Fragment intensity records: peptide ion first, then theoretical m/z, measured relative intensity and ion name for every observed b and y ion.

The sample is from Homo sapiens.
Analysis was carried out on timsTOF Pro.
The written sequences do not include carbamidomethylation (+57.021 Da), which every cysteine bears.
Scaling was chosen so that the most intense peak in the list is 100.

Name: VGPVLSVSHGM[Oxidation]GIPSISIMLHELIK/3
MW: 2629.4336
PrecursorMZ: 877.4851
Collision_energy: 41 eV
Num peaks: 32
254.150 79 b3
353.218 13 b4
373.281 72 y3
442.257 70 y7^2
466.302 100 b5
502.324 30 y4
542.315 86 y9^2
553.334 57 b6
569.290 74 b12^2
598.857 51 y10^2
625.832 88 b13^2
639.382 36 y5
690.900 96 y12^2
717.874 37 b15^2
752.466 71 y6
774.416 55 b16^2
817.932 100 b17^2
876.494 78 b9
877.981 53 y16^2
883.507 74 y7
946.510 62 y17^2
990.026 14 y18^2
1039.560 28 y19^2
1083.077 13 y20^2
1083.623 36 y9
1137.572 13 b12
1139.619 68 y21^2
1186.129 28 b23^2
1250.656 14 b13
1266.190 34 y24^2
1283.739 30 y11
1380.792 13 y12

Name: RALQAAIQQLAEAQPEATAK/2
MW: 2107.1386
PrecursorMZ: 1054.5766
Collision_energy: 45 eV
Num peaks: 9
319.198 88 y3
540.325 88 b5
616.330 94 y6
724.446 68 b7
744.389 100 y7
944.468 20 y9
980.564 42 b9
1093.648 52 b10
1492.823 44 b14

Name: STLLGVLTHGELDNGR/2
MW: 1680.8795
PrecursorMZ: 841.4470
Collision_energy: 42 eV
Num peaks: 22
232.140 13 y2
302.171 71 b3
346.183 68 y3
415.255 58 b4
461.210 95 y4
472.277 81 b5
571.345 65 b6
574.294 68 y5
684.429 91 b7
703.337 35 y6
760.358 100 y7
785.477 15 b8
897.417 90 y8
922.536 47 b9
979.557 41 b10
998.465 74 y9
1108.600 37 b11
1111.549 85 y10
1210.617 31 y11
1267.639 64 y12
1336.711 53 b13
1380.723 14 y13